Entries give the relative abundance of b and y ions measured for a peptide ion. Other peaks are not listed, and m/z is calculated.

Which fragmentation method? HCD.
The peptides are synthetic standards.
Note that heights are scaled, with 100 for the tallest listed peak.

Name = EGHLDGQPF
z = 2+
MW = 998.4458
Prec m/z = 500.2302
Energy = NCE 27
mass	RelativeIntensity	ion
166.086	3	y1
263.139	100	y2
324.130	6	b3
369.164	3	b7²⁺
417.691	2	b8²⁺
437.214	5	b4
552.241	5	b5
563.246	1	y5
609.263	5	b6
737.321	77	b7
834.374	1	b8

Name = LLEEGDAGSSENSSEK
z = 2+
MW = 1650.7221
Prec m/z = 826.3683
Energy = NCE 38
mass	RelativeIntensity	ion
147.113	21	y1
227.175	100	b2
276.155	10	y2
356.218	14	b3
363.187	30	y3
450.219	42	y4
485.261	3	b4
564.262	45	y5
693.305	16	y6
780.337	35	y7
867.369	26	y8
924.391	63	y9
995.428	43	y10
1110.455	10	y11
1167.476	26	y12
1296.519	14	y13
1425.561	12	y14

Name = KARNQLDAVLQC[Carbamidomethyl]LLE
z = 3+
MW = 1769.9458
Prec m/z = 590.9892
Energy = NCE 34
mass	RelativeIntensity	ion
148.060	82	y1
261.145	85	y2
299.675	1	b5²⁺
356.217	1	b6²⁺
374.229	2	y3
413.730	4	b7²⁺
449.249	17	b8²⁺
498.783	93	b9²⁺
555.325	91	b10²⁺
598.342	3	b5
619.354	100	b11²⁺
699.370	85	b12²⁺
711.426	6	b6
755.912	31	b13²⁺
812.454	5	b14²⁺
826.453	8	b7
897.490	6	b8
996.559	11	b9
1109.643	9	b10
1237.701	3	b11

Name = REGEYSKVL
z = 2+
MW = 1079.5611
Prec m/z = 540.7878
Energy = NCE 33
mass	RelativeIntensity	ion
132.102	4	y1
231.170	21	y2
286.151	1	b2
343.172	1	b3
359.265	3	y3
361.659	1	b6²⁺
425.706	7	b7²⁺
446.297	1	y4
472.215	19	b4
475.241	91	b8²⁺
609.361	1	y5
635.278	39	b5
722.310	100	b6
850.405	81	b7
949.474	2	b8

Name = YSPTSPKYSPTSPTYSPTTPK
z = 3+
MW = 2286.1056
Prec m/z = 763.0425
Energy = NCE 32
mass	RelativeIntensity	ion
147.113	5	y1
244.166	50	y2
251.103	37	b2
272.160	3	y5²⁺
345.213	9	y3
348.155	1	b3
381.195	3	b7²⁺
397.208	1	y7²⁺
446.261	1	y4
449.203	9	b4
496.258	100	y9²⁺
536.235	5	b5
539.774	14	y10²⁺
543.314	42	y5
554.769	1	b10²⁺
605.293	4	b11²⁺
630.346	46	y6
633.288	3	b6
638.825	7	y12²⁺
747.859	1	b14²⁺
761.383	37	b7
763.872	19	y14²⁺
793.409	55	y7
827.920	3	y15²⁺
876.446	21	y16²⁺
894.457	46	y8
919.962	12	y17²⁺
924.446	6	b8
970.486	5	y18²⁺
991.509	94	y9
1011.478	18	b9
1019.012	32	y19²⁺
1062.528	6	y20²⁺
1078.542	22	y10
1179.589	5	y11
1209.579	9	b11
1276.642	9	y12
1296.611	12	b12
1363.674	7	y13
1494.711	1	b14
1526.737	3	y14

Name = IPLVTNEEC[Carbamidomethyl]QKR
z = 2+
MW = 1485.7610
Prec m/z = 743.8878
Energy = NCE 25
mass	RelativeIntensity	ion
175.119	10	y1
211.144	15	b2
324.228	8	b3
423.297	8	b4
582.277	9	y9²⁺
638.819	9	y10²⁺
687.346	100	y11²⁺
720.346	3	y5
849.388	3	y6
963.431	11	y7
1064.479	33	y8
1163.547	13	y9
1276.631	8	y10

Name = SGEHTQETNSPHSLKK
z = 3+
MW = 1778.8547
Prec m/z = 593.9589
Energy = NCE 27
mass	RelativeIntensity	ion
147.113	48	y1
355.221	28	y6²⁺
411.162	36	b4
435.683	19	b8²⁺
506.283	30	y9²⁺
685.357	33	y12²⁺
709.436	43	y6
753.334	35	b14²⁺
817.382	100	b15²⁺

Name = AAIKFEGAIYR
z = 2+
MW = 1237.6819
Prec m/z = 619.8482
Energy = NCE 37
mass	RelativeIntensity	ion
143.081	6	b2
175.119	37	y1
256.166	2	b3
338.182	6	y2
451.261	3	b9²⁺
451.266	3	y3
492.269	7	y8²⁺
522.303	3	y4
531.329	4	b5
579.325	33	y5
708.367	41	y6
855.436	100	y7
983.531	44	y8
1096.615	5	y9